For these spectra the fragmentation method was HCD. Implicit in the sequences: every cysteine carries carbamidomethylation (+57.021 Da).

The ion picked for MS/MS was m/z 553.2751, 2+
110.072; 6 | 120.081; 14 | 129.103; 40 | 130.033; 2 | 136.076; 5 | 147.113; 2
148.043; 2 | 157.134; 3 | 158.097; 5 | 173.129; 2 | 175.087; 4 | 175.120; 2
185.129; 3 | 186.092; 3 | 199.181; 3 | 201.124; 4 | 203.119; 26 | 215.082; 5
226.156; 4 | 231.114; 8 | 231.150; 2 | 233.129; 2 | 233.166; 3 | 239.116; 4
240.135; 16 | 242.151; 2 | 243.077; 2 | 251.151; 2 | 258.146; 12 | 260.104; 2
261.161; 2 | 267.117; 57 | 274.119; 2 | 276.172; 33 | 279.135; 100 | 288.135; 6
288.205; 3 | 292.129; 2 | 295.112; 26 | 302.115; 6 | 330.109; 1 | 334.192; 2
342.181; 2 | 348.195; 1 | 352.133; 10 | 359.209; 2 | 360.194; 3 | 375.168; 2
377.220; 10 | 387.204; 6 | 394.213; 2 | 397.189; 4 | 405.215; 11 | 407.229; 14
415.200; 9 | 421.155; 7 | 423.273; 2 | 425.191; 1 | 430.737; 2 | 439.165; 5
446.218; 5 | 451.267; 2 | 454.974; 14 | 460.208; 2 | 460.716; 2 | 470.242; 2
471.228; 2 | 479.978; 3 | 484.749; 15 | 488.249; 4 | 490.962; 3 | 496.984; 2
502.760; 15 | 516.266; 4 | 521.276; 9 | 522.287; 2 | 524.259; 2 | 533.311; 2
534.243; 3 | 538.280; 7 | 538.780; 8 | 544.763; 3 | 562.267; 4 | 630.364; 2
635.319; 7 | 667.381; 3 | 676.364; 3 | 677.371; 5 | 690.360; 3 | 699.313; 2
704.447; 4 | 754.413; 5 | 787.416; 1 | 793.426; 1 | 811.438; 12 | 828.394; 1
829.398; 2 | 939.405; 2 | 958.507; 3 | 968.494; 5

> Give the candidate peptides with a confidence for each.
M(+15.99)FGSLFKPY (prob. 99%)

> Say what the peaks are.
279.14 y2 | 267.12 a2 | 295.11 b2 | 240.14 int GSL-H2O | 407.23 y3 | 120.08 F immonium | 811.44 y7 | 258.15 int GSL | 405.22 int FGSL | 352.13 b3 | 521.28 p-CH4SO++ | 231.11 b2-CH4SO | 635.32 b6-CH4SO | 421.16 b4-H2O | 288.14 b3-CH4SO | 439.17 b4 | 754.41 y6 | 136.08 Y immonium | 488.25 b5-CH4SO | 534.24 b5-H2O | 667.38 y5 | 958.51 y8 | 544.76 p-NH3++ | 274.12 int FGS-H2O | 699.31 b6 | 292.13 int FGS | 375.17 b4-CH4SO | 334.19 y5++ | 348.20 int SLF | 793.43 y7-H2O

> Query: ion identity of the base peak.
The m/z 279.135 peak is y2, meaning the last 2 residues (PY), charge 1+.